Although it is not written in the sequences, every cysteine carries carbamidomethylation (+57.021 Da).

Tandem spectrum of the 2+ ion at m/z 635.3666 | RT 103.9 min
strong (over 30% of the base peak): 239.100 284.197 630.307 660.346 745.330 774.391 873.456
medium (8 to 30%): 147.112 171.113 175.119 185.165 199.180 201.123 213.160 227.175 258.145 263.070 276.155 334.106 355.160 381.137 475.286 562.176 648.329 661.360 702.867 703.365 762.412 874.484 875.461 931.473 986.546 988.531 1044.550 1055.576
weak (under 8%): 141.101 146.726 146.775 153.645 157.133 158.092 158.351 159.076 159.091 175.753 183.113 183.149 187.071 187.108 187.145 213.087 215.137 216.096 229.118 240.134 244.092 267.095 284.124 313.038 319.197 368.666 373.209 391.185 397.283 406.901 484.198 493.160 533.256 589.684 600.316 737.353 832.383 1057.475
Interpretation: GLIIVNPPYGAR (confident)
Modifications: none; Formula: C59H96N16O15; Monoisotopic mass: 1268.7241 Da; Error: -4.3 ppm; Intensity explained: 24%; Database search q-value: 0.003; Measured neutral mass: 1268.719 Da
Ions assigned: y6 at 660.346; y7 at 774.391; y8 at 873.456; b3 at 284.197; y1 at 175.119; y9 at 986.546; b2 at 171.113; b4 at 397.283; y1-NH3 at 158.092

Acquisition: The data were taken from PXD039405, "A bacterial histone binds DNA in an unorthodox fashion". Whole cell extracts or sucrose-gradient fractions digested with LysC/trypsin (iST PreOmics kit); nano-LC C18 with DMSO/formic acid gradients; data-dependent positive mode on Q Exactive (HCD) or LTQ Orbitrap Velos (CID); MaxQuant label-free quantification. Peptides were produced with trypsin as the protease. Fragmentation method: HCD.